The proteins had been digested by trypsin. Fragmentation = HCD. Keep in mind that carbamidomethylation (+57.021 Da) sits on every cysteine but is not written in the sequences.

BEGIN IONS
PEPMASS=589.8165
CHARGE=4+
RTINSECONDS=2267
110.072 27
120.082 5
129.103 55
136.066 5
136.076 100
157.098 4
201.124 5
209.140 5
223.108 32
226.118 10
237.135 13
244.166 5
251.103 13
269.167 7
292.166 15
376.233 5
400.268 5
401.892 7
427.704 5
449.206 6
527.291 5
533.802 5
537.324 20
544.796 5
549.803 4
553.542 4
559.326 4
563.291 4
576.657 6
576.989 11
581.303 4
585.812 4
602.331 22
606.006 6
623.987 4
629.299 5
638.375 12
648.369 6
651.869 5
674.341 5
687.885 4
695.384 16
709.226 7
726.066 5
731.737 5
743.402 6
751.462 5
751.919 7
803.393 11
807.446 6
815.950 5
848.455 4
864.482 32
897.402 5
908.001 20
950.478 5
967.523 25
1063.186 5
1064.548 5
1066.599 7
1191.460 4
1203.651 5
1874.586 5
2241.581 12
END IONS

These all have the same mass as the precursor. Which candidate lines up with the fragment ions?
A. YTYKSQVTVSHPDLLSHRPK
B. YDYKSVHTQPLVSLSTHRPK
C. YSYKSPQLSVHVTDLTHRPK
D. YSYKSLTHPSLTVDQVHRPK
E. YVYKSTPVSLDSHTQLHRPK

Answer: C
For the b and y ions, the match counts are 5 for A, 6 for B, 26 for C, 11 for D and 5 for E.

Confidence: 99%
Peak annotations:
imm(Y): 136.076
y1-H2O: 129.103
y15^2: 864.482
a2: 223.108
imm(H): 110.072
y8: 967.523
y10^2: 602.331
y16^2: 908.001
y4: 537.324
y12^2: 695.384
int YK: 292.166
b2: 251.103
int VH: 237.135
y5: 638.375
y15^3 M+1: 576.989
b14^2: 803.393
int PQ: 226.118
y13^2: 751.919
y10^3: 401.892
y4^2: 269.167
y9: 1066.599
y14-NH3^2: 807.446
y15^3: 576.657
y17^3: 648.369
y13-NH3^2: 743.402
y3: 400.268
y2: 244.166
y6: 751.462
int VH-CO: 209.140
y11^2: 651.869
y9^2: 533.802
b5: 629.299
y6^2: 376.233
b7^2: 427.704
y10: 1203.651
int LS: 201.124
y18^4: 527.291
b8-NH3: 950.478
y14^2: 815.950
y19^3: 731.737